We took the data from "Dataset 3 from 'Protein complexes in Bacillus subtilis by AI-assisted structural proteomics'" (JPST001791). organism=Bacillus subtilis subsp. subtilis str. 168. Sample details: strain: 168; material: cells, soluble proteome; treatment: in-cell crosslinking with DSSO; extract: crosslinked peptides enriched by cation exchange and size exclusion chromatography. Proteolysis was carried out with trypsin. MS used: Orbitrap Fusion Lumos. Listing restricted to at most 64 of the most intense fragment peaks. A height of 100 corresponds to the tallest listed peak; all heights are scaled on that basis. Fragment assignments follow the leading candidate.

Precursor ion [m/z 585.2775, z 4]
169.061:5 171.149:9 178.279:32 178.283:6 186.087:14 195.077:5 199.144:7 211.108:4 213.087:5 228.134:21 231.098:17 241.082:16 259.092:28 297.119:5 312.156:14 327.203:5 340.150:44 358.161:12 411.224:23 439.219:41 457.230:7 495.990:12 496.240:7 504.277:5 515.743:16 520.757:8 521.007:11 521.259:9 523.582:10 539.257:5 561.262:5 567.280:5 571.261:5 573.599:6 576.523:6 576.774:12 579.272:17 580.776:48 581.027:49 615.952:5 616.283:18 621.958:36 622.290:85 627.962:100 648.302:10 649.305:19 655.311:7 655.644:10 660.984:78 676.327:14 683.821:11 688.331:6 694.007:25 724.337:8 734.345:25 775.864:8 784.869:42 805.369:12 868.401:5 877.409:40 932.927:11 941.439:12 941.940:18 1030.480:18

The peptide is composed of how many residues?
Residue count: 21.

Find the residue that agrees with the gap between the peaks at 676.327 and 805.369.
The spacing of 129.042 matches glutamate (E), whose residue mass is 129.043.

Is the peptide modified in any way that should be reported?
Nope.

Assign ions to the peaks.
627.962 y(17)+++, 660.984 y(18)+++, 581.027 p-NH3++++, 580.776 p-H2O++++, 340.150 b(3)-H2O, 784.869 y(14)++, 439.219 b(4)-H2O, 877.409 y(16)++, 259.092 b(2), 694.007 y(19)+++, 734.345 y(13)++, 228.134 int VQ, 1030.480 y(9), 941.940 y(17)++ M+1, 231.098 a(2), 241.082 b(2)-H2O, 515.743 y(9)++, 186.087 int QG, 676.327 y(6), 941.439 y(17)++, 805.369 y(7), 358.161 b(3), 495.990 y(18)++++, 932.927 y(17)-NH3++, 521.007 y(19)++++ M+1, 683.821 y(12)++, 648.302 y(11)++, 523.582 y(14)+++, 521.259 y(19)++++ M+2, 171.149 int VV-CO, 520.757 y(19)++++, 775.864 y(14)-H2O++, 496.240 y(18)++++ M+1, 457.230 b(4), 199.144 int VV, 571.261 y(10)-NH3++, 327.203 int VVQ, 868.401 y(16)-H2O++, 504.277 y(4), 567.280 b(5)-H2O

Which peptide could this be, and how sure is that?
{"EEVVQGQTTAHQPQEGDDNKK": "99%"}